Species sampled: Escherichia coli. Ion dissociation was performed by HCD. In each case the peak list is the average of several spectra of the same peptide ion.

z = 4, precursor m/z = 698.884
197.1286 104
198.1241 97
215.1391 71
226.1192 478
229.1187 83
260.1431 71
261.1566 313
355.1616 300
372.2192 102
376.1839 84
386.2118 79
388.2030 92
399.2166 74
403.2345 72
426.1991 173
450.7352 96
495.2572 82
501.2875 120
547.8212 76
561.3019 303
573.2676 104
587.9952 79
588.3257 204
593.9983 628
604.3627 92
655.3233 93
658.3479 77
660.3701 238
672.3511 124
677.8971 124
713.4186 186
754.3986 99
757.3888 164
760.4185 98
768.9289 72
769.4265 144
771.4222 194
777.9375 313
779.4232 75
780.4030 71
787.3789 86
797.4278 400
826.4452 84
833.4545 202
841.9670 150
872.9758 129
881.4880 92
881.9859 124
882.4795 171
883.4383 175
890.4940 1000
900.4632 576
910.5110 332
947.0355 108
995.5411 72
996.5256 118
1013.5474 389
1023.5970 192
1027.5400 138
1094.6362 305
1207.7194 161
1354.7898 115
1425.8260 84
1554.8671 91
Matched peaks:
261.1566 → y2
376.1839 → y3
561.3019 → y5
660.3701 → y6
797.4278 → y7
399.2166 → y7^2
910.5110 → y8
1023.5970 → y9
1094.6362 → y10
547.8212 → y10^2
1207.7194 → y11
604.3627 → y11^2
1354.7898 → y12
677.8971 → y12^2
1425.8260 → y13
713.4186 → y13^2
1554.8671 → y14
777.9375 → y14^2
841.9670 → y15^2
890.4940 → y16^2
593.9983 → y16^3
947.0355 → y17^2
260.1431 → b2
388.2030 → b3
501.2875 → b4
672.3511 → b6
771.4222 → b7
386.2118 → b7^2
900.4632 → b8
450.7352 → b8^2
1013.5474 → b9
779.4232 → y7-18
780.4030 → y7-17
768.9289 → y14-18^2
769.4265 → y14-17^2
833.4545 → y15-17^2
881.4880 → y16-18^2
881.9859 → y16-17^2
655.3233 → b6-17
754.3986 → b7-17
883.4383 → b8-17
995.5411 → b9-18
996.5256 → b9-17
198.1241 → PQ-28 internal
226.1192 → PQ internal
229.1187 → VE internal
355.1616 → PQE internal
403.2345 → AFLA internal
426.1991 → PQEA internal
573.2676 → PQEAF internal
882.4795 → y16-17^2 iso1
Best candidate: MKQIGNVELPQEAFLAILHVGKDNK (confidence 99%)
Modified residues: none | Matched intensity: 87% | Taxon: Escherichia coli | Residues whose order the peaks leave open: M1-K2, G5-N6, G21-K22, N24-K25